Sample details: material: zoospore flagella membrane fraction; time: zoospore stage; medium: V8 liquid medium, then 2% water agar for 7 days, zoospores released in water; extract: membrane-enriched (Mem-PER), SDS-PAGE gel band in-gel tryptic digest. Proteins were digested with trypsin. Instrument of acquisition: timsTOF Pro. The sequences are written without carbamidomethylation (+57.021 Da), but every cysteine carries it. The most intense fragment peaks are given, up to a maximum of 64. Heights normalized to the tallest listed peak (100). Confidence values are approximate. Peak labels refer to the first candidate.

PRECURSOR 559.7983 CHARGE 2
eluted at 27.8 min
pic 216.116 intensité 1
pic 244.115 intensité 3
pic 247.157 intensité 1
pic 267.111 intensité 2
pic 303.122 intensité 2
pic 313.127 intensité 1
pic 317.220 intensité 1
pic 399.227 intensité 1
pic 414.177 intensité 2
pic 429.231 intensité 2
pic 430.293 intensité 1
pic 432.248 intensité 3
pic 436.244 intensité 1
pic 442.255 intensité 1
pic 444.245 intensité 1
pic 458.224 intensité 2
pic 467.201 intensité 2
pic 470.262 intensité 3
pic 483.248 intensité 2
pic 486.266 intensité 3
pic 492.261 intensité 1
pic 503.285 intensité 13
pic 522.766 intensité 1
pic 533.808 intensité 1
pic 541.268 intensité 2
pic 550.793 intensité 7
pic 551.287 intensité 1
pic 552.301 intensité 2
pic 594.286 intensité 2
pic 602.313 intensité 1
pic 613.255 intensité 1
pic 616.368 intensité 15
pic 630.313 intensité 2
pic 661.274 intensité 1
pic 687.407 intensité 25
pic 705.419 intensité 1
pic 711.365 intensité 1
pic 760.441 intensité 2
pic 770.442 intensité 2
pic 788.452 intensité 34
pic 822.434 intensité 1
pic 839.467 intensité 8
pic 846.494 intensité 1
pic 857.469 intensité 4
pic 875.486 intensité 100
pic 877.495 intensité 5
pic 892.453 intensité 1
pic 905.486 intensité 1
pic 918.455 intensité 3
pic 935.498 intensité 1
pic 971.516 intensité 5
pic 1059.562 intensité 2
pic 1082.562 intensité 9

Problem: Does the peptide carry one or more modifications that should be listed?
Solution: No.

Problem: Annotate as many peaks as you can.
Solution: a2 at 216.116; y3 at 317.220; b4-H2O at 414.177; y4 at 432.248; y5 at 503.285; p-H2O++ at 550.793; p-NH3++ at 551.287; y6 at 616.368; y7 at 687.407; y8-H2O at 770.442; y8 at 788.452; y9-H2O at 857.469; y9 at 875.486

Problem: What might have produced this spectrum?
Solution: GWSTAIADAVK (prob. 99%)

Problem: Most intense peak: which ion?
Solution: m/z 875.486 is y9: the last 9 residues (STAIADAVK), charge 1+.

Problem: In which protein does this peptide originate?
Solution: Flavohemoprotein (AM588_10007894, A0A0W8DFR4), residues 194 to 204; the same sequence is also encoded elsewhere (other genes: 3).

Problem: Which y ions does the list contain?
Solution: y3, y4, y5, y6, y7, y8 and y9.

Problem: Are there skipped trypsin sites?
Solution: The peptide contains none.